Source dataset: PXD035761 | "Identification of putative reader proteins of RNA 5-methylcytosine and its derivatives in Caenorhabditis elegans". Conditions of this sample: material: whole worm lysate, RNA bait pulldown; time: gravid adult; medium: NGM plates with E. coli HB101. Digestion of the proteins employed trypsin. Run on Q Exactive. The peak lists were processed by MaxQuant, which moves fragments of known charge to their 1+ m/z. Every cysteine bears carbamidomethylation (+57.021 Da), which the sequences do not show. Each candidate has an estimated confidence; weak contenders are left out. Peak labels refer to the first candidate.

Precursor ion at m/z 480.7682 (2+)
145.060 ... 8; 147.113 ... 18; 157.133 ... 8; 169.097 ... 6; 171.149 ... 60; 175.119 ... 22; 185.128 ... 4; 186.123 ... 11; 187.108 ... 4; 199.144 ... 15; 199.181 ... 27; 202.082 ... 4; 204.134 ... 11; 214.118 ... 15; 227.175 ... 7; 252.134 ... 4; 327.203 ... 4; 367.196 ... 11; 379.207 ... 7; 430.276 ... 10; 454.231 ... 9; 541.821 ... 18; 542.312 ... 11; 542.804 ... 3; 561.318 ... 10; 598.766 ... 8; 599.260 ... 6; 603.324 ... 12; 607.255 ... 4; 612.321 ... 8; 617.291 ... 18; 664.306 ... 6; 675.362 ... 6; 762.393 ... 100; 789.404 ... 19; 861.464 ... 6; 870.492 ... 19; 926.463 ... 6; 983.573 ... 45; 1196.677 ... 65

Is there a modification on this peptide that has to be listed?
No modification to report.

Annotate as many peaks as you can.
171.15 -> a2, 175.12 -> y1, 199.14 -> b2, 430.28 -> y4, 561.32 -> y5, 675.36 -> y6, 762.39 -> y7, 861.46 -> y8

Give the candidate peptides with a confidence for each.
- VVSNMAALR, 99%